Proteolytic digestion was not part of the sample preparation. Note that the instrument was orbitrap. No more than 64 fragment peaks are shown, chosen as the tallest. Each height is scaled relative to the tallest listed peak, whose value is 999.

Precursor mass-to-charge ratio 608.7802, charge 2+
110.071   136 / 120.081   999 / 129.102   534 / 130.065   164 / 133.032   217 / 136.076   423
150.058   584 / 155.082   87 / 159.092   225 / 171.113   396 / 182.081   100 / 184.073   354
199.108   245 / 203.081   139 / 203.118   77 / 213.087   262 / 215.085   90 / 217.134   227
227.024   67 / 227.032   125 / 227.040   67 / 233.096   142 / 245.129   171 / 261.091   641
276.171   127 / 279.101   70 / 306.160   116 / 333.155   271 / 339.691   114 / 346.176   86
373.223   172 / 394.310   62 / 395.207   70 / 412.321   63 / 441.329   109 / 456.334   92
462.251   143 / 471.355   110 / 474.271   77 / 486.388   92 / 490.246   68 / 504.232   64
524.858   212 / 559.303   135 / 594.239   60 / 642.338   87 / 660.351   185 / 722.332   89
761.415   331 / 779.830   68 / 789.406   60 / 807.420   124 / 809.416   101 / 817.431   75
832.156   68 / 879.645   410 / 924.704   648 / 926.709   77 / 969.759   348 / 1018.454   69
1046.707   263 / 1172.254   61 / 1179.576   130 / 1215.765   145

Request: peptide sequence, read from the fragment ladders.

In neutral form, the 2+ precursor at m/z 608.7802 has a mass of 1215.546 Da.

y series, C-terminal residue first, counted from water plus a proton (19.018):
y1 150.058: +131.040 = M
y2 279.101: +129.043 = E
y 1018.454: +739.353 = residues left unassigned
Spacing between the final y ion and MH+: 198.10 = tentatively P + T, order unknown

b ladder, starting at 1.007 for a proton, read from the N-terminus:
b2 199.108: +198.101 = tentatively P + T, order unknown
b3 346.176: +147.068 = F
b4 474.271: +128.095 = K
b5 660.351: +186.080 = W
b6 807.420: +147.069 = F
Beyond the last b ion, up to the whole peptide (MH+, less water): 391.12 = residues left unassigned

The complement of y 279.101 lies 131.04 from b 807.420: M

Putting the steps together: [198.101]FKWFMEM. This is not a full sequence.

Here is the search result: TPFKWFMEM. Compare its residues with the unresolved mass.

198.101: TP, 198.100 by calculation
The peptide's calculated mass is 1215.546 Da.

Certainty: firm, 99%
Peak assignments:
y1: 150.058
y2: 279.101
y7: 1018.454
b2: 199.108
b3: 346.176
b4: 474.271
b5: 660.351
b6: 807.420
y2-H2O: 261.091
b5-H2O: 642.338
b6-H2O: 789.406
b6-H2O 2+: 395.207
a2: 171.113
internal PFK: 373.223
internal FKW: 462.251
internal PFKW: 559.303
internal WFME: 594.239
F immonium: 120.081
W immonium: 159.092